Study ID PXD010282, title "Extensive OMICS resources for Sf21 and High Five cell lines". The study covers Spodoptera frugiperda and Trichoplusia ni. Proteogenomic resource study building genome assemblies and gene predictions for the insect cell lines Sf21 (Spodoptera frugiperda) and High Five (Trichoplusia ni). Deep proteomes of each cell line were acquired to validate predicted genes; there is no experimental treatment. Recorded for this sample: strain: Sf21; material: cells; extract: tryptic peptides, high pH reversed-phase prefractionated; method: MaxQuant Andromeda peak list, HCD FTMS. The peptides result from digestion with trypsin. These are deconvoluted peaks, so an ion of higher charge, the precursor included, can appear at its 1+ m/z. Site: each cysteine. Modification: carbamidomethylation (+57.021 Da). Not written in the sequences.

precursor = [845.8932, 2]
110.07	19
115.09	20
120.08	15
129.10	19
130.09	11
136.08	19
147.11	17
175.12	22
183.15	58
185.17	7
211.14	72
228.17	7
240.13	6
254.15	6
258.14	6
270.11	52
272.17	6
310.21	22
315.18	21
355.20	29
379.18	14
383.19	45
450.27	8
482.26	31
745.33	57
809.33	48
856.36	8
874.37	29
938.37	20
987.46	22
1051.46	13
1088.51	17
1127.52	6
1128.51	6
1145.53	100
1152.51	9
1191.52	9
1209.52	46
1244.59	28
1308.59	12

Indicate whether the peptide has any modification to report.
Yes: oxidation on M14.

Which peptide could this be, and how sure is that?
GDPLVGTIEPSMDM(ox)GR (strong, 95%)

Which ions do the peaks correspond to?
175.12 y1 +R, 379.18 y3 +M(ox)G, 809.33 y7, 938.37 y8 +E, 1051.46 y9 +I, 1152.51 y10 +T, 1209.52 y11 +G, 1308.59 y12 +V, 270.11 b3 +GDP, 383.19 b4 +L, 482.26 b5 +V, 315.18 y3-CH4SO, 745.33 y7-CH4SO, 874.37 y8-CH4SO, 987.46 y9-CH4SO, 1088.51 y10-CH4SO, 1145.53 y11-CH4SO, 1191.52 y11-H2O, 1244.59 y12-CH4SO, 355.20 a4, 240.13 VGT-H2O internal, 258.14 VGT internal, 310.21 PLV internal